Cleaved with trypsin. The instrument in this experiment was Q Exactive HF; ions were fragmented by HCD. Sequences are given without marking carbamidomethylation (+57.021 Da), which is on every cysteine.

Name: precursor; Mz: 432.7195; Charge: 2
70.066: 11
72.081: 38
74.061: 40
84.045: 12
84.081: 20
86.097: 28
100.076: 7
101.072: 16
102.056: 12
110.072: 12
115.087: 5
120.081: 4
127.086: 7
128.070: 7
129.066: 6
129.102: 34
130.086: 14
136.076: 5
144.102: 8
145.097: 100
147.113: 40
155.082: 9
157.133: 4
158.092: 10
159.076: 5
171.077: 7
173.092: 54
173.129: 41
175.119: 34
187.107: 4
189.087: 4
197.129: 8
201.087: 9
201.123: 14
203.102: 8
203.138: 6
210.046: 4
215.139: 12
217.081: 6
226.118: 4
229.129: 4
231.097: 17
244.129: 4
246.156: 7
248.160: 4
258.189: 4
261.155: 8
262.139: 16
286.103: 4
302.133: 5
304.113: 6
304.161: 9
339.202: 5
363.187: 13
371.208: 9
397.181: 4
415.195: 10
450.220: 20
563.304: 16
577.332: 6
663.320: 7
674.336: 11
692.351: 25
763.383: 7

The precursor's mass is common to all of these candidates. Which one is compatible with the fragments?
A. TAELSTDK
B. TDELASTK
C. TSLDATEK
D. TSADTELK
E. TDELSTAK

Answer A: TAELSTDK.

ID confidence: 99%
Marked peaks: a1 = 74.06, imm E-H2O = 84.05, imm K-NH3 = 84.08, imm L/I = 86.10, imm E = 102.06, y1-H2O = 129.10, y1-NH3 = 130.09, a2 = 145.10, y1 = 147.11, b2-H2O = 155.08, internal ST-H2O = 171.08, b2 = 173.09, internal LS-CO = 173.13, internal ST = 189.09, internal AE = 201.09, internal LS = 201.12, internal TD = 217.08, y2-H2O = 244.13, y2 = 262.14, internal STD-H2O = 286.10, b3 = 302.13, internal STD = 304.11, y3 = 363.19, y4 = 450.22, y5 = 563.30, y6-H2O = 674.34, y6 = 692.35, y7 = 763.38